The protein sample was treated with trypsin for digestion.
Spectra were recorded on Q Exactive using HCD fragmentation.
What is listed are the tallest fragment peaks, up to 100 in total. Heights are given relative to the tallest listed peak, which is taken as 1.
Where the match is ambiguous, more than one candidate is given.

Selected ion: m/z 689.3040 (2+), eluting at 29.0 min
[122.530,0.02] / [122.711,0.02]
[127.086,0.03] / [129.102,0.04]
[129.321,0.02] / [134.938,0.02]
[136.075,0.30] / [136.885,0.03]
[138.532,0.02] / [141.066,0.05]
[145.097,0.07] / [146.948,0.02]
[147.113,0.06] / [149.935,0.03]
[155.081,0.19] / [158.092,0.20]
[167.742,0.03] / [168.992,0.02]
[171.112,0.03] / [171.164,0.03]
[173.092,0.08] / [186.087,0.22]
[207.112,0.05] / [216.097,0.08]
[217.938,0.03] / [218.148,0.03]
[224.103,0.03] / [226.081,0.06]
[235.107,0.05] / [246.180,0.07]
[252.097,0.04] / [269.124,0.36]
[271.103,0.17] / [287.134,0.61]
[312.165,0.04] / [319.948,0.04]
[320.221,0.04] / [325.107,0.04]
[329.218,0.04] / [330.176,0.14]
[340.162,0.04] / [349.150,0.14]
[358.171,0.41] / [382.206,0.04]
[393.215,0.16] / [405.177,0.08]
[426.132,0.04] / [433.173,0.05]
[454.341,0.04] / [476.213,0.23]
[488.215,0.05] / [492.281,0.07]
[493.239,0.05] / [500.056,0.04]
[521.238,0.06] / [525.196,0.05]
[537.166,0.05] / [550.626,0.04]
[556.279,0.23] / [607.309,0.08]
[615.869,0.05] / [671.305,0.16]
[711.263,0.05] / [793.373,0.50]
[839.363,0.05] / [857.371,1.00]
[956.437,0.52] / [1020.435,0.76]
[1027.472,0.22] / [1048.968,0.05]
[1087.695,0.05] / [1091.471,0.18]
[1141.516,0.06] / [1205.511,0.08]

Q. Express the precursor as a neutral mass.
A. 1376.593 Da, i.e. (m/z − 1.00728) × 2.

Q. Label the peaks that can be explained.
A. 147.113 [y1 +K] | 246.180 [y2 +V] | 393.215 [y3 +M[Oxidation]] | 556.279 [y4 +Y] | 671.305 [y5 +D] | 857.371 [y7 +GE] | 1020.435 [y8 +Y] | 1091.471 [y9 +A] | 1205.511 [y10 +N] | 173.092 [b2 +AT] | 287.134 [b3 +N] | 358.171 [b4 +A] | 521.238 [b5 +Y] | 129.102 [y1-H2O] | 329.218 [y3-CH4SO] | 492.281 [y4-CH4SO] | 607.309 [y5-CH4SO] | 793.373 [y7-CH4SO] | 839.363 [y7-H2O] | 956.437 [y8-CH4SO] | 1027.472 [y9-CH4SO] | 1141.516 [y10-CH4SO] | 155.081 [b2-H2O] | 269.124 [b3-H2O] | 340.162 [b4-H2O] | 145.097 [a2] | 330.176 [a4] | 493.239 [a5] | 158.092 [int. NA-CO] | 186.087 [int. NA] | 207.112 [int. AY-CO] | 216.097 [int. TN] | 235.107 [int. AY] | 349.150 [int. NAY] | 426.132 [int. DYM[Oxidation]] | 525.196 [int. DYM[Oxidation]V] | 136.075 [imm Y]

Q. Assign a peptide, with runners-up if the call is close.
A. ATNAYGEDYM[Oxidation]VK (prob. 99%)

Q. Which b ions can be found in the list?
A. b2, b3, b4 and b5.

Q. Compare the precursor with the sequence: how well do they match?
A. Calculation gives m/z 689.3032, hence an error of +1.2 ppm.

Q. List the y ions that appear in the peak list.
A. y1, y2, y3, y4, y5, y7, y8, y9 and y10.

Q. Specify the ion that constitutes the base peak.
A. m/z 857.371 corresponds to y7, i.e. the last 7 residues (GEDYMVK), charge 1+.